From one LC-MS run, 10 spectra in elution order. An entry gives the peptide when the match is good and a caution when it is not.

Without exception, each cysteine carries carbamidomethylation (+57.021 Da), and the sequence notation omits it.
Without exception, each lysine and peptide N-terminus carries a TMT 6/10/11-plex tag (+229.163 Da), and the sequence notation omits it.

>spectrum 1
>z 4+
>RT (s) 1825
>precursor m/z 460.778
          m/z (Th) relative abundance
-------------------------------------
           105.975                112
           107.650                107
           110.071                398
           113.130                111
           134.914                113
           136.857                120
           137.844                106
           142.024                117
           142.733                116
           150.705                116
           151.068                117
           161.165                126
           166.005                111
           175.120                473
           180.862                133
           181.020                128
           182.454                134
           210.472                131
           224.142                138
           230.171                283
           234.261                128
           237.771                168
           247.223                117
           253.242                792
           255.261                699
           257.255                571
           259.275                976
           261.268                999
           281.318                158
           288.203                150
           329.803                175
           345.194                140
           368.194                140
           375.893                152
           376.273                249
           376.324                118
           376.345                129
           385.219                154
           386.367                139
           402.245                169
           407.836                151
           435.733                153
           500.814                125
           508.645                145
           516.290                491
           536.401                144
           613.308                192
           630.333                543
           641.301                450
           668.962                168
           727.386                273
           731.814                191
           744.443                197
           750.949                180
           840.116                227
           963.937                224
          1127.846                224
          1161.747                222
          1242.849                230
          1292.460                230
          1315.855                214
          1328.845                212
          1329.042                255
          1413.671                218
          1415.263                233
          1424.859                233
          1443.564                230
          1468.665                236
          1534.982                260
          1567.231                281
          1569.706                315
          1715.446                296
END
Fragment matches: 175.120: y1 +R | 288.203: y2 +L | 402.245: y3 +N | 516.290: y4 +N | 630.333: y5 +N | 727.386: y6 +P | 385.219: y3-NH3 | 613.308: y5-NH3 | 230.171: whole tag
Hits:
- KRPTTAPNNNLR (90%)
Molecular formula: C73[13C]8H140N24[15N]2O22; Explained intensity: 16%; Organism: Mytilus galloprovincialis; Order taken from the database: K1-A6

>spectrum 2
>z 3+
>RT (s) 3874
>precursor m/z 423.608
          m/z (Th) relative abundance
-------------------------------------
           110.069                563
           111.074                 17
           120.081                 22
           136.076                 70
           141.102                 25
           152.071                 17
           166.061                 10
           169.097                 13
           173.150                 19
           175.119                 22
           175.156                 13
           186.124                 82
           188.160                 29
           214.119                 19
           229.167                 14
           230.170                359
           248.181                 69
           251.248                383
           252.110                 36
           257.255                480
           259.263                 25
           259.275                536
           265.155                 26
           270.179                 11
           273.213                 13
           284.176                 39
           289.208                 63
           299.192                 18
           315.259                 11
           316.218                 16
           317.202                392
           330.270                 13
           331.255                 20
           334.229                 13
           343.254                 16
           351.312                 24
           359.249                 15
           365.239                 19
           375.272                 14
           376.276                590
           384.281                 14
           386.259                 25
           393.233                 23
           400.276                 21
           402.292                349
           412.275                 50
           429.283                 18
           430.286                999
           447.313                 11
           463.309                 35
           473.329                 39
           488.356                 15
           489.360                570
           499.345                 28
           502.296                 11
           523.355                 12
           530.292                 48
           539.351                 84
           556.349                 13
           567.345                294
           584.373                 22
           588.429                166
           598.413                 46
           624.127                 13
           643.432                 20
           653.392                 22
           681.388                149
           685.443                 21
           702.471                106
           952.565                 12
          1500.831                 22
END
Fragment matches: 376.276: y1 +K | 489.360: y2 +I | 588.429: y3 +V | 702.471: y4 +N | 317.202: b1 +S | 430.286: b2 +I | 567.345: b3 +H | 284.176: b3^2+ | 681.388: b4 +N | 359.249: y1-NH3 | 685.443: y4-NH3 | 412.275: b2-H2O | 289.208: a1 | 402.292: a2 | 539.351: a3 | 653.392: a4 | 186.124: int(NV-CO) | 214.119: int(NV) | 252.110: int(HN) | 230.170: whole tag
Hits:
- SIHNVIK (85%)
- none of these (15%)
Molecular formula: C52[13C]8H103N13[15N]2O14; Explained intensity: 60%; Organism: Mytilus galloprovincialis; Order taken from the database: none

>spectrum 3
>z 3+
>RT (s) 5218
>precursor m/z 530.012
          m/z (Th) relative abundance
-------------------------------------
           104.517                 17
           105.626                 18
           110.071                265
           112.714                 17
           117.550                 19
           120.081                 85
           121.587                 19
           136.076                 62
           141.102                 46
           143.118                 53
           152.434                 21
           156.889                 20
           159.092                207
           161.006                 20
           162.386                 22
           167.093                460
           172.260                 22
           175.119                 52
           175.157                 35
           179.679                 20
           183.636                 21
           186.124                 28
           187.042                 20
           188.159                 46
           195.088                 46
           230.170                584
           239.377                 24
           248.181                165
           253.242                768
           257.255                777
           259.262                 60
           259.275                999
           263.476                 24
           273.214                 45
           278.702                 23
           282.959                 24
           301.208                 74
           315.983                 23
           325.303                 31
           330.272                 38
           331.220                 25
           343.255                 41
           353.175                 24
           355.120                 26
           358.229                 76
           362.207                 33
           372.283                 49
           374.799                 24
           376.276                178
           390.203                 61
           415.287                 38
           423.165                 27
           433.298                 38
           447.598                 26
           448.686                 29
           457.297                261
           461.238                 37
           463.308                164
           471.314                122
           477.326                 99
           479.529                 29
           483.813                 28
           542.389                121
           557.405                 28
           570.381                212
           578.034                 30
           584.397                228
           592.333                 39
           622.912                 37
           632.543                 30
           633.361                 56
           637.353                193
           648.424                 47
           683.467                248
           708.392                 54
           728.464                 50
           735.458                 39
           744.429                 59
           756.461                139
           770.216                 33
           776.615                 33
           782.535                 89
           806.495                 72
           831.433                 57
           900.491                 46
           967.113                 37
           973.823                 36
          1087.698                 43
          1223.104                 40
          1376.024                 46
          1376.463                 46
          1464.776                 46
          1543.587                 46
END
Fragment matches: none made
Hits: unknown

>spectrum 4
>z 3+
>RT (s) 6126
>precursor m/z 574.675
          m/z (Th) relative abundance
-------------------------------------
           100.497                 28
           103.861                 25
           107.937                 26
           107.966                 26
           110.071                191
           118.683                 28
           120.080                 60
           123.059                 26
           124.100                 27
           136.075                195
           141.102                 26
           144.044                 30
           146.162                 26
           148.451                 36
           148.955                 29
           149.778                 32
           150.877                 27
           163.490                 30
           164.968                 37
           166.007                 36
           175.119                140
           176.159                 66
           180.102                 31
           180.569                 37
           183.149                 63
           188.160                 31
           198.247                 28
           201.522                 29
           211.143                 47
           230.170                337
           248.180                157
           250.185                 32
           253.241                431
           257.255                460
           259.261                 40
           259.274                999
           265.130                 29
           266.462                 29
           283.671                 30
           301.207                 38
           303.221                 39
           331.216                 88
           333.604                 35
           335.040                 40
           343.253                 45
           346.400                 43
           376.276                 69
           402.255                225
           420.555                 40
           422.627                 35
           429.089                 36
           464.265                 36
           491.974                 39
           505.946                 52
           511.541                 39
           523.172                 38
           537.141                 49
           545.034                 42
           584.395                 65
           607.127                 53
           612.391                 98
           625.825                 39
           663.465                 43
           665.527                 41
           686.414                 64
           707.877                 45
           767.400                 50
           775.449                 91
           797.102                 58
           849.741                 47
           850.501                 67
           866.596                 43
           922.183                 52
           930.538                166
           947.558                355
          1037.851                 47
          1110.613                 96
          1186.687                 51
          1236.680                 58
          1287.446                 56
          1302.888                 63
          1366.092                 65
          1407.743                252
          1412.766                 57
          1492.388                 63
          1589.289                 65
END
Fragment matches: 175.119: y1 +R | 850.501: y5 | 947.558: y6 +P | 1110.613: y7 +Y | 331.216: b1 +T | 402.255: b2 +A | 612.391: b4 +PI | 775.449: b5 +Y | 686.414: y4-NH3 | 930.538: y6-NH3 | 303.221: a1 | 584.395: a4 | 120.080: F immonium | 136.075: Y immonium | 230.170: whole tag
Hits:
- TAPIYPFGNKR (85%)
- none of these (15%)
Molecular formula: C75[13C]8H130N18[15N]2O19; Explained intensity: 29%; Organism: Mytilus galloprovincialis; Order taken from the database: P3-I4, F7-K10

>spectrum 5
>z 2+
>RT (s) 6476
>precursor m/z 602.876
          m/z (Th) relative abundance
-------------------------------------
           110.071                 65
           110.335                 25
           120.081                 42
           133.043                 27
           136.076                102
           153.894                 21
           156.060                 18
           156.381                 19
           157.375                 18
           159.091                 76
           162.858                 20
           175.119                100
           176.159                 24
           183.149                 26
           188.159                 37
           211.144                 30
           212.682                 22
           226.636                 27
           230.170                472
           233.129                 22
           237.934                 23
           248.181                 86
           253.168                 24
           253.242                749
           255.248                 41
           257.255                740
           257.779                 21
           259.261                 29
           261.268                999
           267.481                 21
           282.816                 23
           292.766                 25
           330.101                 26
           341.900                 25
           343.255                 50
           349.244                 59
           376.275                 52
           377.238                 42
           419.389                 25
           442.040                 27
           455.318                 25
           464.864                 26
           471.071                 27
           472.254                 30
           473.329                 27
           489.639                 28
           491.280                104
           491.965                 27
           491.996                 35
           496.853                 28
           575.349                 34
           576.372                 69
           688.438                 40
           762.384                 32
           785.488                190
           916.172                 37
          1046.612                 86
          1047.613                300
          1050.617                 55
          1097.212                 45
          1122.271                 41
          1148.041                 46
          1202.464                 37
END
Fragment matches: none made
Hits: none found

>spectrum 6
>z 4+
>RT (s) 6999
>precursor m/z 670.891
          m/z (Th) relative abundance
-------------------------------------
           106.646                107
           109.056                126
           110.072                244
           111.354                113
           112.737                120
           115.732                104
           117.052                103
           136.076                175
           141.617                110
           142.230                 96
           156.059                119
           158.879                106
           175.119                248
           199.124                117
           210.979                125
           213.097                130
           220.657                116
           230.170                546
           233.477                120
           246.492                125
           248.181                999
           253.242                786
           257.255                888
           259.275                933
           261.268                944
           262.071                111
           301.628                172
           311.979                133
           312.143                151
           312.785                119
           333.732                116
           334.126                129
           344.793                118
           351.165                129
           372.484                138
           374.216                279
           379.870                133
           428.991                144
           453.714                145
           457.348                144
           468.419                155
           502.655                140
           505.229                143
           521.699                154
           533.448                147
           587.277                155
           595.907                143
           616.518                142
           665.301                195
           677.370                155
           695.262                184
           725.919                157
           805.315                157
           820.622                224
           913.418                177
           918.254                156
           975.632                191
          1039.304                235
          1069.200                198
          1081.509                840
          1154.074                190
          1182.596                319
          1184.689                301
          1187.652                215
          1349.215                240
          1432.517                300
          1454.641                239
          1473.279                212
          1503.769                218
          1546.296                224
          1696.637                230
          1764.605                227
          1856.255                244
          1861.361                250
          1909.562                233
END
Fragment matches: none made
Hits: unknown

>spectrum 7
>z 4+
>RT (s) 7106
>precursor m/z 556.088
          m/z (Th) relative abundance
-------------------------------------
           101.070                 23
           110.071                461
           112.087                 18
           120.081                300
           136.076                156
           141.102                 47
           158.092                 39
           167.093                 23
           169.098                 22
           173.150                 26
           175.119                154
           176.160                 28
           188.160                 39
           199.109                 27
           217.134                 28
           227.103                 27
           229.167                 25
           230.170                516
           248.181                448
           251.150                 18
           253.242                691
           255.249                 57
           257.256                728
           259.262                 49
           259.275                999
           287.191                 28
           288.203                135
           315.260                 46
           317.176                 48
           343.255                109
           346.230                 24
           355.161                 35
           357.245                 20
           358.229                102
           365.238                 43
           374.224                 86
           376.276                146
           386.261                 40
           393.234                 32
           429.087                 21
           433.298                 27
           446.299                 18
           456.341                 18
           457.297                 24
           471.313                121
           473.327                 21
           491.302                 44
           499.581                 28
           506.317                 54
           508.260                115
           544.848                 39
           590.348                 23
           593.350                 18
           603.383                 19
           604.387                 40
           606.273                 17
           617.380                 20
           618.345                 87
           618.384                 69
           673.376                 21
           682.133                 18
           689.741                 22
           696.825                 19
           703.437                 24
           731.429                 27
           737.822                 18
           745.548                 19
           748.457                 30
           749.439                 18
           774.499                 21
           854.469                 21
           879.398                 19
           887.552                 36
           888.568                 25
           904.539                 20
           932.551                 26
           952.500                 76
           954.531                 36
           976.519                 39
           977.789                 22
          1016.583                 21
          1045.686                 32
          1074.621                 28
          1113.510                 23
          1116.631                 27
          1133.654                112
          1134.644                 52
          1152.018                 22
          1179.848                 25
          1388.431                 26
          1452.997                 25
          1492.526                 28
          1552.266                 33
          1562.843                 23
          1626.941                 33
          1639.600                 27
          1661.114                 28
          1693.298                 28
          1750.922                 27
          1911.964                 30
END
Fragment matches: 175.119: y1 +R | 288.203: y2 +I | 774.499: y4 +KE | 1133.654: y7 +PFD | 287.191: b1 +G | 374.224: b2 +S | 618.345: b4 +PF | 731.429: b5 +I | 544.848: b6^2+ +K | 158.092: y1-NH3 | 1116.631: y7-NH3 | 346.230: a2 | 590.348: a4 | 703.437: a5 | 112.087: R-NH3 immonium | 120.081: F immonium | 230.170: whole tag
Hits:
- GSPFIKPFDKEIR (90%)
Molecular formula: C96[13C]12H172N21[15N]3O25; Explained intensity: 21%; Organism: Mytilus galloprovincialis; Order taken from the database: P3-F4, P7-D9, K10-E11

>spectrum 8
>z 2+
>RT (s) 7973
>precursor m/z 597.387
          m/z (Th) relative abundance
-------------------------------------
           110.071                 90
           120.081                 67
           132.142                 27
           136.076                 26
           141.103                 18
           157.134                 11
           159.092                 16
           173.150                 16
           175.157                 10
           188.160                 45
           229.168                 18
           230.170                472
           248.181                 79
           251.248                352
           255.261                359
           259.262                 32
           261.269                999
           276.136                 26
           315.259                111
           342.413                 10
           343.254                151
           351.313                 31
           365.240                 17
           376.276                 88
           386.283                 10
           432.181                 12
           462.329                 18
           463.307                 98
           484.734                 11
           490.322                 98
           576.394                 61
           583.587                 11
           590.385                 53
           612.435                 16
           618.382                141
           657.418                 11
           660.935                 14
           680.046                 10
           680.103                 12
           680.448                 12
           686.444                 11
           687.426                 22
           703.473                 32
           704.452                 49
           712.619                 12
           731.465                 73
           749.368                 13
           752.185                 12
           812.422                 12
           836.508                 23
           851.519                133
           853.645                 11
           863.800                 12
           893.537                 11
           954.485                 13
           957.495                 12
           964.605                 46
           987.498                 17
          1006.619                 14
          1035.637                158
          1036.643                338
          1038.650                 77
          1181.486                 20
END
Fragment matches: none made
Hits: none found

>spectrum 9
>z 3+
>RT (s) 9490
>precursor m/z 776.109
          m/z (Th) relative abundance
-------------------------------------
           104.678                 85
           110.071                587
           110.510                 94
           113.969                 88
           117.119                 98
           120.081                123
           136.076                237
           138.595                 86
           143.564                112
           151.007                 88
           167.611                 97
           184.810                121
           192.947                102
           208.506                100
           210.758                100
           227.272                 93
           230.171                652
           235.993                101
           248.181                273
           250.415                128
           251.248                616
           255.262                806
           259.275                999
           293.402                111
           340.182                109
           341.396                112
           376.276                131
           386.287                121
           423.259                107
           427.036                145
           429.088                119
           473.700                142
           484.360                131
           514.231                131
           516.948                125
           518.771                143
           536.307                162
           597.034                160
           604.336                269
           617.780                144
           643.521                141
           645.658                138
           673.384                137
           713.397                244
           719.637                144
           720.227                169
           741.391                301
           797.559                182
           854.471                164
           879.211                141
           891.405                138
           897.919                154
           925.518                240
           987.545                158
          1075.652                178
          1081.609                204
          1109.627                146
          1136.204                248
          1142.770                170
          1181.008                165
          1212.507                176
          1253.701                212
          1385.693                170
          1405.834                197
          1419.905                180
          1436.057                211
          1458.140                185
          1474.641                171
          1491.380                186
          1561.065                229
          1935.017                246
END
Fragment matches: 376.276: y1 +K | 536.307: y2 +C | 604.336: b3 +TCL | 741.391: b4 +H | 854.471: b5 +I | 925.518: b6 +A | 1109.627: b8 +AI | 987.545: y6-NH3 | 713.397: a4 | 110.071: H immonium | 230.171: whole tag
Hits:
- TCLHIAAIVNNLQLCK (80%)
- none of these (20%)

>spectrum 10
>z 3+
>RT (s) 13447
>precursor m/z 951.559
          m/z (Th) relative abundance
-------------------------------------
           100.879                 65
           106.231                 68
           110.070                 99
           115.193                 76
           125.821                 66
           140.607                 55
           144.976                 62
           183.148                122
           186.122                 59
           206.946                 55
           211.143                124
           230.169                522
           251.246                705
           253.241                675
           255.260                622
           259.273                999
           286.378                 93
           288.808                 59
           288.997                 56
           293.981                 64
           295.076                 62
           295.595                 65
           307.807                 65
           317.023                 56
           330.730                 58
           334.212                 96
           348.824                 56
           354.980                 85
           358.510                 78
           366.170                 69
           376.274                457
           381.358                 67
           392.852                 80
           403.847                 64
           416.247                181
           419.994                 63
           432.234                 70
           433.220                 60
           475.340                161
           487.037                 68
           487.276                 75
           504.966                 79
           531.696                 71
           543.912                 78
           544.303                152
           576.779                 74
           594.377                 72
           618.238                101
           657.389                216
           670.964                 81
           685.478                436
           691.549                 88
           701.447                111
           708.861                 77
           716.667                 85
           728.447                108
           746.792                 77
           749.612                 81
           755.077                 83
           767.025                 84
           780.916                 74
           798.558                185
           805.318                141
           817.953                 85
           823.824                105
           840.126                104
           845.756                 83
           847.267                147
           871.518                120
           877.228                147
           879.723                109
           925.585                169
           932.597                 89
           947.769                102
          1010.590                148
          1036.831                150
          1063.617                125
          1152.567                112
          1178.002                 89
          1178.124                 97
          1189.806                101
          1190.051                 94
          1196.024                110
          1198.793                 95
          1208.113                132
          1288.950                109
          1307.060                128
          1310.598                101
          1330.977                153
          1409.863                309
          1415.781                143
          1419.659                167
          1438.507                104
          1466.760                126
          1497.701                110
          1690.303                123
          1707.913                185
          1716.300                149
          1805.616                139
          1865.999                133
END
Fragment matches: 376.274: y1 +K | 475.340: y2 +V | 685.478: y4 +PL | 798.558: y5 +L | 1415.781: y10 | 416.247: b1 +W | 544.303: b2 +Q | 657.389: b3 +L | 871.518: b5 +LT | 1010.590: b6-NH3 | 230.169: whole tag
Hits:
- WQLLTRPLSLPEFEDLPLVK (90%)
Molecular formula: C130[13C]8H220N28[15N]2O34; Explained intensity: 20%; Organism: Mytilus galloprovincialis; Order taken from the database: L4-T5, R6-L10, P11-D15, P17-L18

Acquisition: Organism: Mytilus galloprovincialis. Experimental condition: run type: fraction series; material: gills; mixed conditions: control, solvent control (acetone) and TDCPP 10 µg/L at 7 and 28 days; extract: high pH reversed-phase peptide fraction; fraction: fraction 8. The protein sample was treated with trypsin for digestion. Mass spectrometer used: LTQ Orbitrap Elite.